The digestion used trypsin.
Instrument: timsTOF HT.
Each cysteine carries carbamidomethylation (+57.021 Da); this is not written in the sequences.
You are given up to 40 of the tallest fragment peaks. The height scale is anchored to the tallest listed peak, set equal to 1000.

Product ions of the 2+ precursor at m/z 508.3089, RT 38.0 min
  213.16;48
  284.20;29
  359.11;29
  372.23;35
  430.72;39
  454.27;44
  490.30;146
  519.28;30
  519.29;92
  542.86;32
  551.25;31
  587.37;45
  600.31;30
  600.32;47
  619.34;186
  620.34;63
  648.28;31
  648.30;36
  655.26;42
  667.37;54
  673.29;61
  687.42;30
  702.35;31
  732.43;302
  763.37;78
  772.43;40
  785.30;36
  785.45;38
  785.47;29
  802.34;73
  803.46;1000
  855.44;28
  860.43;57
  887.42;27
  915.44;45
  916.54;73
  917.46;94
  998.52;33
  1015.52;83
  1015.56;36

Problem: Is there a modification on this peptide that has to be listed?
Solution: None to report.

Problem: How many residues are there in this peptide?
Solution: Peptide length = 9 residues.

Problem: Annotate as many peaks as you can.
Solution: {"y4+": 490.30, "y5+": 619.34, "y6+": 732.43, "y7+": 803.46, "y8+": 916.54, "b2+": 213.16, "b3+": 284.20, "y3-NH3+": 372.23, "y7-H2O+": 785.45}

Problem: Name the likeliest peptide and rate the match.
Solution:
1. VIAIETLTR [0.99]

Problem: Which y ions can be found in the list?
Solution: y4, y5, y6, y7 and y8.